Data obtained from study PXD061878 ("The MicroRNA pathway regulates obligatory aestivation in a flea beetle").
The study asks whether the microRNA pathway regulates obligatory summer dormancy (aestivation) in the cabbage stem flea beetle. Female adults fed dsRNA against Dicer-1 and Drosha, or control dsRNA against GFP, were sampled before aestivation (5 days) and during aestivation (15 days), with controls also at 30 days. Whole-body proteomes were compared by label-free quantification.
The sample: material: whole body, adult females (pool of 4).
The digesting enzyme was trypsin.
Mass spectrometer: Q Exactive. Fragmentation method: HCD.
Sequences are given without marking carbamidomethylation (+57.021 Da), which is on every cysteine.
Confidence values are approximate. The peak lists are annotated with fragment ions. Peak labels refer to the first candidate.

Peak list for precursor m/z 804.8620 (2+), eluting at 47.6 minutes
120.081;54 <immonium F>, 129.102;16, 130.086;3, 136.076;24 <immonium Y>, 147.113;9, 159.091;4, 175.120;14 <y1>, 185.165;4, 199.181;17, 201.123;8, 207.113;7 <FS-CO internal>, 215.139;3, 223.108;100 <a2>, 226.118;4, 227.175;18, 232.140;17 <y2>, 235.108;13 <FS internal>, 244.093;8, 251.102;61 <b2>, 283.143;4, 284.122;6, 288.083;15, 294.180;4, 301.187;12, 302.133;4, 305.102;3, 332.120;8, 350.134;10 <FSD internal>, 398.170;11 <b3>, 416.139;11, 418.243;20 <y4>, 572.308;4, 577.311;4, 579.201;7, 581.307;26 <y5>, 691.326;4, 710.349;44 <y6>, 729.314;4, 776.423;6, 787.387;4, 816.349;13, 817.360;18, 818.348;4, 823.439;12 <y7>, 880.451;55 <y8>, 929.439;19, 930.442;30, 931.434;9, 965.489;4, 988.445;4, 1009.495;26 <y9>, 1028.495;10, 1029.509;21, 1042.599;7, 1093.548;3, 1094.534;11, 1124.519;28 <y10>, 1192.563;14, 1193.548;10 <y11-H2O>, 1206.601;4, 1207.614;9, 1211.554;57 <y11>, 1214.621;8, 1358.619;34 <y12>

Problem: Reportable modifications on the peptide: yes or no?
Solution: The answer is no.

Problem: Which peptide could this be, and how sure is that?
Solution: {"SYFSDEGIEYSVGR": "confident, 99%"}